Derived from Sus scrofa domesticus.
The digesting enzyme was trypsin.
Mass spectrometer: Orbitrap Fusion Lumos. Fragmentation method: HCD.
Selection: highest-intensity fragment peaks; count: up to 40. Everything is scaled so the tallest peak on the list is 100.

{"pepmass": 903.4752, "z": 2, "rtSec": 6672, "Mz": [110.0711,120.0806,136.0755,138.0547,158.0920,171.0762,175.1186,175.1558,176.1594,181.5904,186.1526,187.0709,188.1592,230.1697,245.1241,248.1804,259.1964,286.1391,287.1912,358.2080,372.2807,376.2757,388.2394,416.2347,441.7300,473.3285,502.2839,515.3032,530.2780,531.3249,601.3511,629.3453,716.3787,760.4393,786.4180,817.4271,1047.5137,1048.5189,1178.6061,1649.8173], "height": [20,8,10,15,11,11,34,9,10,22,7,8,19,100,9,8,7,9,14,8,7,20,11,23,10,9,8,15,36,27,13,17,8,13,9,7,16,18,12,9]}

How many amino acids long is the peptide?
The peptide is 15 residues long.

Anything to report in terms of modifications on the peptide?
Yes, modified as follows: a TMT 6/10/11-plex tag on the N-terminus.

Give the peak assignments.
y1 +R 175.1186 | y5 531.3249 | b1 +[+229.1629]-G 287.1912 | b2 +E 416.2347 | b3 +N 530.2780 | b4 +V 629.3453 | b5 +S 716.3787 | b6 +T 817.4271 | b8 +TE 1047.5137 | y1-NH3 158.0920 | y2-NH3 245.1241 | y3-NH3 358.2080 | a1 259.1964 | a2 388.2394 | a3 502.2839 | a4 601.3511 | VEG internal 286.1391 | tag ion 230.1697 | b8 M+1 1048.5189

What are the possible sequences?
[+229.1629]-GENVSTTEVEGVLSR
Confidence: very high

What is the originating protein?
Arachidonate--CoA ligase (A0A8D1UR84), residues 533 to 547 (other genes whose proteins hold it: 5).

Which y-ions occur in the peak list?
y1 and y5.

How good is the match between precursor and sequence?
m/z (calc) = 903.4758; error = -0.6 ppm.